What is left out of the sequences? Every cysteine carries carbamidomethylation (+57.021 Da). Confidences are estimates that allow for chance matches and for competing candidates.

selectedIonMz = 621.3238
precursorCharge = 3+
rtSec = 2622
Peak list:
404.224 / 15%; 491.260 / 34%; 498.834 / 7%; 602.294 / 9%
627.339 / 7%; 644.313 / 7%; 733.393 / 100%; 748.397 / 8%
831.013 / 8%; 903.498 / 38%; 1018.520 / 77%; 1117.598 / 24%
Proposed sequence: SSVAEGLTVDGILESWAK
ID confidence: 90%
Modifications: none; Chemical formula: C82H132N20O29; Theoretical neutral mass: 1860.9469 Da; Intensity explained: 91%; Cleavages seen: 7 of 17; Protein match: Ribosomal RNA small subunit methyltransferase G (At2g45990, A0A178W200); Location: 82-99; Observed mass: 1860.950 Da; Order taken from the database: S1-L7, G11-I12, L13-E14, W16-K18
Fragment ions: y3 404.22, y4 491.26, y6 733.39, y8 903.50, y9 1018.52, y10 1117.60, b7 644.31, y5-H2O 602.29

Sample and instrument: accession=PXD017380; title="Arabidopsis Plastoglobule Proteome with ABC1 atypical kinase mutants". This one is from Arabidopsis thaliana. Experimental condition: strain: Col-0; time: 2.5 weeks growth; medium: soil, 16 hour photoperiod. The protease used was trypsin. Measured on Q Exactive.